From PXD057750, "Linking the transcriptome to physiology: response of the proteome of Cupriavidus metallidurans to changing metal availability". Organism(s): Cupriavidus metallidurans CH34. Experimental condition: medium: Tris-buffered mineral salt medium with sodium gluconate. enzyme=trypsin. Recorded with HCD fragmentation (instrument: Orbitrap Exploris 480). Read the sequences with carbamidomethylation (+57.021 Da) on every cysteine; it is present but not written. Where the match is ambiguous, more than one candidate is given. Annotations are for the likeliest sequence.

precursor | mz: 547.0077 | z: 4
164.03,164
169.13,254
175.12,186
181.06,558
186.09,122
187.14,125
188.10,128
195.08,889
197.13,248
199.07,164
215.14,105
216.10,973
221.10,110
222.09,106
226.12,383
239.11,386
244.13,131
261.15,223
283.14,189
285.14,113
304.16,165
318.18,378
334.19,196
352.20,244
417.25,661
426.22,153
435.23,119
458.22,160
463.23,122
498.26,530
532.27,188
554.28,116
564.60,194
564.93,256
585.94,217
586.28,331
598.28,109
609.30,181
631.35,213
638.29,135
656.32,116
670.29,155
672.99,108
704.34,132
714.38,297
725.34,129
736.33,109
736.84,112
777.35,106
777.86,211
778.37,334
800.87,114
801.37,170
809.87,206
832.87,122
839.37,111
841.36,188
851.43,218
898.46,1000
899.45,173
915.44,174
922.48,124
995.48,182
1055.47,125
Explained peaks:
y2	261.15
y3	318.18
y4	417.25
y5	532.27
y6	631.35
y7	778.37
y8	915.44
y8²⁺	458.22
y11²⁺	586.28
y14²⁺	736.33
y15²⁺	809.87
y16³⁺	585.94
b2	216.10
y2-NH3	244.13
y7-CH4SO	714.38
y8-CH4SO²⁺	426.22
y9-CH4SO	922.48
y11-CH4SO²⁺	554.28
y14-CH4SO²⁺	704.34
y15-CH4SO²⁺	777.86
y15-H2O²⁺	800.87
y15-NH3²⁺	801.37
b2-NH3	199.07
a2	188.10
internal-LTH-H2O	334.19
internal-LTH	352.20
y14²⁺ M+1	736.84
Peptide matches:
1) SQLTHFDNAGQAHM[+15.9949]VDVGNK	99%
Modified residues: oxidation on M14; Monoisotopic mass: 2184.0018 Da; Precursor error: -0.1 ppm; Cleavages seen: 12 of 19; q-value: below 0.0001; Source protein: Cyclic pyranopterin monophosphate synthase (moaC, Q1LR54); Organism: Cupriavidus metallidurans; Stretches of unproven order: S1-Q2, L3-T4, D7-A9, G10-A12, N19-K20